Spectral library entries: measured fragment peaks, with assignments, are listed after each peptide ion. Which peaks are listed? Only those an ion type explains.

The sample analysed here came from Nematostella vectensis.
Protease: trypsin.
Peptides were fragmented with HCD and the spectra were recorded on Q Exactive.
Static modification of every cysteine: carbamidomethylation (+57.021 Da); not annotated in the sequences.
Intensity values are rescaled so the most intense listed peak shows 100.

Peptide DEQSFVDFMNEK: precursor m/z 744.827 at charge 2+
104.05 11 imm M
120.08 100 imm F
129.10 25 y1-H2O
147.11 14 y1
217.08 34 a2
245.08 31 b2
373.14 13 b3
390.20 13 y3
442.16 11 b4-H2O
460.17 8 b4
521.24 10 y4
668.31 15 y5
783.33 26 y6
882.41 28 y7
1029.47 18 y8
1116.51 22 y9
Confidence: 0.99

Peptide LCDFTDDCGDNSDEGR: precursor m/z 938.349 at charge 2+
232.14 47 y2
246.13 14 a2
274.12 73 b2
276.06 24 internal CD
361.18 19 y3
389.15 100 b3
423.13 14 internal CDF
1009.36 21 y9
1124.39 22 y10
1239.41 30 y11
1340.47 84 y12
1487.52 28 y13
1602.56 53 y14
Confidence: 0.99

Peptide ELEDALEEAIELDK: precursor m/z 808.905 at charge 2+
129.10 8 y1-H2O
130.09 5 y1-NH3
147.11 13 y1
157.13 5 internal AL-CO
185.13 6 internal AL
187.07 4 internal DA
201.09 4 internal EA
215.14 100 a2
225.12 38 b2-H2O
227.07 9 internal ED-H2O
243.13 48 b2
245.08 27 internal ED
262.14 26 y2
298.10 9 internal EDA-H2O
300.16 5 internal DAL
314.17 9 internal ALE
316.11 22 internal EDA
330.13 6 internal EEA
354.17 20 b3-H2O
358.16 8 internal LED
372.18 11 b3
375.23 25 y3
429.20 13 internal LEDA
443.22 14 internal ALEE
469.19 55 b4-H2O
486.26 11 y4-H2O
487.20 7 b4
504.27 42 y4
530.25 7 a5
540.23 41 b5-H2O
558.24 19 b5
617.35 20 y5
653.32 10 b6-H2O
671.32 7 b6
688.39 31 y6
799.42 6 y7-H2O
800.37 6 b7
817.43 41 y7
928.47 11 y8-H2O
946.48 88 y8
1000.45 6 b9
1059.56 68 y9
1130.60 29 y10
1245.63 43 y11
1356.66 6 y12-H2O
1374.67 36 y12
Confidence: 0.99

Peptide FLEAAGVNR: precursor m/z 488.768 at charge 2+
72.08 18 imm V
84.05 7 imm E-H2O
86.10 100 imm L/I
87.06 2 imm N
102.06 7 imm E
112.09 4 imm R-NH3
120.08 64 imm F
175.12 16 y1
215.14 7 internal LE-CO
233.17 46 a2
243.13 6 internal LE
261.16 14 b2
390.20 9 b3
445.25 13 y4
516.29 13 y5
587.33 21 y6
698.36 4 y7-H2O
716.37 38 y7
Confidence: 0.99

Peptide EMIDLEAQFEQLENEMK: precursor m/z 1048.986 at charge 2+
147.11 20 y1
201.12 25 internal ID-CO
215.14 20 internal LE-CO
229.12 60 internal ID
233.10 46 a2
242.15 12 internal QL
243.08 11 b2-H2O
243.13 50 internal LE
244.09 12 internal EN
245.13 12 internal MI
261.09 75 b2
278.15 16 y2
356.16 14 b3-H2O
360.16 12 internal MID
374.18 15 b3
471.19 67 b4-H2O
489.20 50 b4
584.27 27 y9^2
602.29 22 b5
650.28 19 y5
713.32 12 b6-H2O
763.37 20 y6
891.43 29 y7
1020.47 23 y8
1167.54 65 y9
1295.61 43 y10
1366.65 100 y11
1495.68 61 y12
1608.75 15 y13
Confidence: 0.99